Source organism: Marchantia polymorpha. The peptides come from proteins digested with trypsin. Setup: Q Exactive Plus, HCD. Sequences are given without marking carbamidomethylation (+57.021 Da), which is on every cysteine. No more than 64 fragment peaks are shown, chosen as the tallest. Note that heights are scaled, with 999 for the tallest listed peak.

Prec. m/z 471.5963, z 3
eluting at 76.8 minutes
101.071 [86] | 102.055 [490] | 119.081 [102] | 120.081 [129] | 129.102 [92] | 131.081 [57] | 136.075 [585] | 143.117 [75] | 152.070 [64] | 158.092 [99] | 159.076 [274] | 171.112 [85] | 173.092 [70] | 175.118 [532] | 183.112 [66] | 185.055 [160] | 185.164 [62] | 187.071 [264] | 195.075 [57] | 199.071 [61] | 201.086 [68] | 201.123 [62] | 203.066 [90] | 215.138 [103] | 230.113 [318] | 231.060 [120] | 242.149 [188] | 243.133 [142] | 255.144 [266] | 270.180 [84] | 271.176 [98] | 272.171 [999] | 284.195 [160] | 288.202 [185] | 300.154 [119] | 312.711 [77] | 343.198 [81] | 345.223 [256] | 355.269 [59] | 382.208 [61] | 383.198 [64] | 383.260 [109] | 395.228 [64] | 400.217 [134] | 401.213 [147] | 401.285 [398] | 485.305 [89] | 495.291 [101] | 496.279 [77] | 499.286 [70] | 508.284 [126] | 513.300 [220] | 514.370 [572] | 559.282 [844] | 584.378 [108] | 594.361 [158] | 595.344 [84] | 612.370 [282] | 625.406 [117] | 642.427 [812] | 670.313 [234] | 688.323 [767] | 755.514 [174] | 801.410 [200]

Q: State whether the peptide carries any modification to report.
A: Modifications to report: none.

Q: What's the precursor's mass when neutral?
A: Multiplying (m/z − 1.00728) by 3 gives a neutral mass of 1411.767 Da.

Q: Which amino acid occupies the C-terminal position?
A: Arginine, symbol R.

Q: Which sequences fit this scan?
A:
- TQIGLVIESAEPR [0.99]

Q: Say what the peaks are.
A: 272.171 (y(2)), 559.282 (y(5)), 688.323 (y(6)), 175.118 (y(1)), 102.055 (imm E), 230.113 (b(2)), 612.370 (b(6)), 159.076 (int. SA), 255.144 (y(2)-NH3), 670.313 (y(6)-H2O), 513.300 (b(5)), 801.410 (y(7)), 242.149 (int. QI), 284.195 (int. IGL), 594.361 (b(6)-H2O), 401.213 (y(3)), 243.133 (int. IE), 400.217 (b(4)), 584.378 (a(6)), 215.138 (int. IE-CO), 495.291 (b(5)-H2O), 158.092 (y(1)-NH3), 485.305 (a(5)), 101.071 (imm Q), 171.112 (int. IG), 270.180 (int. GLV), 595.344 (b(6)-NH3), 343.198 (b(3)), 496.279 (b(5)-NH3), 143.117 (int. IG-CO), 173.092 (int. AE-CO), 201.086 (int. AE), 395.228 (y(11) 3+), 382.208 (b(4)-H2O), 131.081 (int. SA-CO)
Likely co-fragmented peptide: DAIQIIIR (2+), giving 187.071 (b(2)), 288.202 (y(2)), 300.154 (b(3)), 401.285 (y(3)), 514.370 (y(4)), 642.427 (y(5)), 755.514 (y(6))